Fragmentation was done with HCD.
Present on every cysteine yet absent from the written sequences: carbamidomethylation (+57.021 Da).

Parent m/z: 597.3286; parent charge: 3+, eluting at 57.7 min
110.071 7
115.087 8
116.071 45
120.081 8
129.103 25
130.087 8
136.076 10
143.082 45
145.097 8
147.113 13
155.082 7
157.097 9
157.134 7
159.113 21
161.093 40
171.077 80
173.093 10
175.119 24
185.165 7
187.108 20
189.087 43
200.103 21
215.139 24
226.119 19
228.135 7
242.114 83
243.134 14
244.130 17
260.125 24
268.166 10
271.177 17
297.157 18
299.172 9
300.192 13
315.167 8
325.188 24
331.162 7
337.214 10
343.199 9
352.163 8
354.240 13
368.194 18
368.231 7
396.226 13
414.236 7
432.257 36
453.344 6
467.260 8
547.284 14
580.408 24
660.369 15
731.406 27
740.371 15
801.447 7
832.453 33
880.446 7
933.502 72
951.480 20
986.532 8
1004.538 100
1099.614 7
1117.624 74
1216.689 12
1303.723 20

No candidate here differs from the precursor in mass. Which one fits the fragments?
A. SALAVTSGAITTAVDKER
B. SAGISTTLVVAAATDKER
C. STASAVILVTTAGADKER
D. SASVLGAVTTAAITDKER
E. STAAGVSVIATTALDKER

STAAGVSVIATTALDKER, option E. b and y ions with a match: 4 for A, 4 for B, 6 for C, 5 for D and 15 for E.

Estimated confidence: confident, 99%
Fragment assignments: 115.09 [int AA-CO], 129.10 [int GV-CO], 143.08 [int AA], 145.10 [int TA-CO], 155.08 [int TA-H2O], 157.10 [int GV], 159.11 [int VS-CO], 161.09 [a2], 171.08 [b2-H2O], 173.09 [int TA], 175.12 [y1], 187.11 [int VS], 189.09 [b2], 200.10 [int AAG], 228.14 [int AGV], 242.11 [b3-H2O], 244.13 [int DK], 260.13 [b3], 299.17 [int AAGV], 300.19 [int SVI], 315.17 [int AGVS], 331.16 [b4], 343.20 [int GVSV], 432.26 [y3], 547.28 [y4], 660.37 [y5], 731.41 [y6], 801.45 [y16++], 832.45 [y7], 933.50 [y8], 986.53 [y9-H2O], 1004.54 [y9], 1099.61 [y10-H2O], 1117.62 [y10], 1216.69 [y11], 1303.72 [y12]